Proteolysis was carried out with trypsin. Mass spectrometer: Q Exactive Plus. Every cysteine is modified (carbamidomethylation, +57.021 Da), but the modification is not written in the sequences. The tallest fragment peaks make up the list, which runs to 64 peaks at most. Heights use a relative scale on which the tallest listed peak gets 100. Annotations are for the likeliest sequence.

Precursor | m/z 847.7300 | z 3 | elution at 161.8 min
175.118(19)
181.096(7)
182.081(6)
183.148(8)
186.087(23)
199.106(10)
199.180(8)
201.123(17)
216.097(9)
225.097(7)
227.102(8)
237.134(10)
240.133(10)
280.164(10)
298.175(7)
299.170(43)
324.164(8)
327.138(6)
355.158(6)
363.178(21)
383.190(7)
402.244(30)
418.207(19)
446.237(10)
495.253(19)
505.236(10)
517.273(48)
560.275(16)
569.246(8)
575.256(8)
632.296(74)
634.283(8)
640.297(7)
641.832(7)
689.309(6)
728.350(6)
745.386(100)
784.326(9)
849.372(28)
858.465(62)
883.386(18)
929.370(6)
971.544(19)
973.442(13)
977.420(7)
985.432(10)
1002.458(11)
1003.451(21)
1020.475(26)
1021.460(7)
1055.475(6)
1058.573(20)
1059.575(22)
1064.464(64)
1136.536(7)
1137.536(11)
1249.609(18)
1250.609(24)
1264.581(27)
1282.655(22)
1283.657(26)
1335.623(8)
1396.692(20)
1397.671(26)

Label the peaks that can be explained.
mz,ion
182.081,y1 +Y
418.207,y3 +HV
505.236,y4 +S
634.283,y5 +E
849.372,y7 +SQ
977.420,y8 +Q
1064.464,y9 +S
1264.581,y11 +SI
1335.623,y12 +A
186.087,b2 +NA
299.170,b3 +L
446.237,b4 +F
1020.475,b9
1002.458,b9-H2O
1003.451,b9-NH3
324.164,internal SHV

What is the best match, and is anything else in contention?
#1 NALFCLETAWASISQSQESHVY (very strong, 99%)

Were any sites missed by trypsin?
No site was missed.

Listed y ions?
y1, y3, y4, y5, y7, y8, y9, y11 and y12.